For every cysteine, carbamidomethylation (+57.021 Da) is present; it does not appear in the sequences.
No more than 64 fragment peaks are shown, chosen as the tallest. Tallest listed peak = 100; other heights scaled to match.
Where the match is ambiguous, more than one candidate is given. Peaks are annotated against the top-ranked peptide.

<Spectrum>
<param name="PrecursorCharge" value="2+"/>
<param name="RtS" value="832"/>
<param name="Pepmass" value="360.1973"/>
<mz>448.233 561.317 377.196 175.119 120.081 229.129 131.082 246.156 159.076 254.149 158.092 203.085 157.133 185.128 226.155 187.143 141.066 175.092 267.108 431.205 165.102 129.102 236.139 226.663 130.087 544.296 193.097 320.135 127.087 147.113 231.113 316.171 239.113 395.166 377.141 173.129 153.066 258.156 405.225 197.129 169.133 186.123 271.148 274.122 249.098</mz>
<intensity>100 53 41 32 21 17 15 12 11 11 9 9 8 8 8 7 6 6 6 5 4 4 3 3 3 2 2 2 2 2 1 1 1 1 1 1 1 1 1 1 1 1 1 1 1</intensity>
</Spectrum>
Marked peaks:
175.119 → y1
246.156 → y2
377.196 → y3
448.233 → y4
561.317 → y5
159.076 → b2
158.092 → y1-NH3
229.129 → y2-NH3
431.205 → y4-NH3
544.296 → y5-NH3
141.066 → b2-H2O
254.149 → b3-H2O
131.082 → a2
157.133 → int LA-CO
185.128 → int LA
203.085 → int AM
274.122 → int AMA
316.171 → int LAM
Candidate: GTLAMAR
Match confidence: fairly confident, 85%
Other candidates: GTIAMAR [doubtful, 15%]
Chemical formula: C29H54N10O9S
Theoretical neutral mass: 718.3796 Da
Precursor mass error: +0.6 ppm
Measured neutral mass: 718.380 Da

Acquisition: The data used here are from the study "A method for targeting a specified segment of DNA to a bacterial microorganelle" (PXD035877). This one is from Escherichia coli. The sample: strain: JW0336 (Keio collection, lacI deletion); material: affinity-purified Pdu microcompartments; treatment: L-arabinose induction; dose: 0.4% L-arabinose; time: 1 h induction; medium: M9 minimal medium with 0.2% glucose; extract: SDS-PAGE gel band tryptic digest; method: nanoLC C18, solariX XR FT-ICR, HCD MS/MS. The sample was digested using trypsin. Note that fragmentation was by HCD.